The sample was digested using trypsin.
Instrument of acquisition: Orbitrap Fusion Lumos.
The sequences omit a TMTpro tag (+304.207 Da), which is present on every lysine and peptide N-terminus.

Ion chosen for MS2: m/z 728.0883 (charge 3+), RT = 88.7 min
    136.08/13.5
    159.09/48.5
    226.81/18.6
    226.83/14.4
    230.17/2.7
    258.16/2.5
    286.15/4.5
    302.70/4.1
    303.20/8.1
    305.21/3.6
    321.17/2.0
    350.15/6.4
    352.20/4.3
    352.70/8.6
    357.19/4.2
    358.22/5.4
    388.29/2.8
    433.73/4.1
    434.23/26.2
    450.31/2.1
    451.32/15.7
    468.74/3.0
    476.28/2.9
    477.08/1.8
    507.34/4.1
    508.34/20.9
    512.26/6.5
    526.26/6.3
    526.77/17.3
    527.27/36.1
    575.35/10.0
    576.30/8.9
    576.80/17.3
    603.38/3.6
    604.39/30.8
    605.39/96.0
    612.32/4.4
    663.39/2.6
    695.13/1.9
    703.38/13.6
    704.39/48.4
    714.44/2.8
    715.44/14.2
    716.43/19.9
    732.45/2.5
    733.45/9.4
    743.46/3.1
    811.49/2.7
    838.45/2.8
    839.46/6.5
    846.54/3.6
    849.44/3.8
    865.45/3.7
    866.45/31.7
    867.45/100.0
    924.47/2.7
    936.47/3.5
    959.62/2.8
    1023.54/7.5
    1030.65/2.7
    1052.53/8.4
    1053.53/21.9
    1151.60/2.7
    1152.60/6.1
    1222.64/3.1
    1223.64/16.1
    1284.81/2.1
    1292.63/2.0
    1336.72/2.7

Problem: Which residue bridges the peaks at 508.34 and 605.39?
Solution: gap=97.05; residue=proline (P); residue mass=97.05

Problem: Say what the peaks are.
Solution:
136.08 imm. Y
159.09 imm. W
258.16 int(WV-CO)
286.15 int(WV)
303.20 y3++
305.21 intact tag
350.15 int(YW)
357.19 int(WVA)
451.32 y1
476.28 b2
508.34 y2
575.35 b3
605.39 y3
704.39 b4
716.43 y4-NH3
733.45 y4
839.46 a5
846.54 y5
849.44 b5-H2O
867.45 b5
959.62 y6
1030.65 y7
1053.53 b6
1152.60 b7
1223.64 b8
1336.72 b9

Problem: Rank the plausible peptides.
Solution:
1. GNVEYWVALIQPGK (99%)

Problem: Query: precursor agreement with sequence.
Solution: The theoretical value, m/z 728.0887, yields a relative error of -0.6 ppm.

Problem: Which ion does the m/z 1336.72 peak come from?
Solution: The signal at m/z 1336.72 corresponds to b9, namely the first 9 residues (GNVEYWVAL), charge 1+.

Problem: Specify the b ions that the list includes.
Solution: b2, b3, b4, b5, b6, b7, b8 and b9.